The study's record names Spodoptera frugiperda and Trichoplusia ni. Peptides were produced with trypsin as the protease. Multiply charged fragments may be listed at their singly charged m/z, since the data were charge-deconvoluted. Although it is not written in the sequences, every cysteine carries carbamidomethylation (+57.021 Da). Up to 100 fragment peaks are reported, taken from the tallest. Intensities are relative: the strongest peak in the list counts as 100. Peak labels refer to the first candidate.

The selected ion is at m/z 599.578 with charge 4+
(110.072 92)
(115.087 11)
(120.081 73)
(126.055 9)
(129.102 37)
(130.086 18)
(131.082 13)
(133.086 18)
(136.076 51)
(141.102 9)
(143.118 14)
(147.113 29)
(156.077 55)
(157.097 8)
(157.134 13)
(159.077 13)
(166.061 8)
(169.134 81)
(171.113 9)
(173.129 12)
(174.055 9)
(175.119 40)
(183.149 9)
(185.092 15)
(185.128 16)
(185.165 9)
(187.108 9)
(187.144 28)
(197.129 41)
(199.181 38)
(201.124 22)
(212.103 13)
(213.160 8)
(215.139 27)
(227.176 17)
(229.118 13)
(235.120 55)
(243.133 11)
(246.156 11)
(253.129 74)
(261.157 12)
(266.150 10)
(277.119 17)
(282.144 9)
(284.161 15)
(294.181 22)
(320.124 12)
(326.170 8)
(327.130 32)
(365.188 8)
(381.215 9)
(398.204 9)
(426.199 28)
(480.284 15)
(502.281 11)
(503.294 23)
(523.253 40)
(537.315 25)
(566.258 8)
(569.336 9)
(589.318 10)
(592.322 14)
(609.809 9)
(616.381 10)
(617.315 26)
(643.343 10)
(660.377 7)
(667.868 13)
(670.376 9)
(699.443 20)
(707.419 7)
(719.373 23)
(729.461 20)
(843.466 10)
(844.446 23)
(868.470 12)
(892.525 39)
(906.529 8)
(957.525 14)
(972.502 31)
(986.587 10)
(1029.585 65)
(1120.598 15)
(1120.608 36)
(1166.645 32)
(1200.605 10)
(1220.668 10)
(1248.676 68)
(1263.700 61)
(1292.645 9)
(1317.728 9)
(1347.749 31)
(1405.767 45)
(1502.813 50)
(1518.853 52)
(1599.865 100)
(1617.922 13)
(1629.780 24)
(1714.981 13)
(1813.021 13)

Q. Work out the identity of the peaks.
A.
immonium H	110.07
y8	1029.59
y10	1263.70
y13	1518.85
immonium Y	136.08
y12	1405.77
PNDVP internal	523.25
y1	175.12
y7	892.53
PND internal	327.13
y9	1166.65
PNDV internal	426.20
y4	503.29
VPP internal	294.18
y6	729.46
y14	1617.92
y11++	667.87
b2	159.08
a2	131.08
y15	1714.98
y5	616.38
y16++	906.53
b6-H2O	566.26

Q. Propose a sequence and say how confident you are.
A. ASPNDVPPVLAAPHHYLISIQR
Match confidence: 99%

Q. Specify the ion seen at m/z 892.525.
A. The signal at m/z 892.525 corresponds to y7, namely the last 7 residues (YLISIQR), charge 1+.

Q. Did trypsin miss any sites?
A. No, none.

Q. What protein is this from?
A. AP-3 complex subunit mu-1 (LOC118262264, A0A2H1W3L6, Spodoptera frugiperda), residues 38 to 59 (not unique: other genes encoding it, 1).

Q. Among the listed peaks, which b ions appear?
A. b2.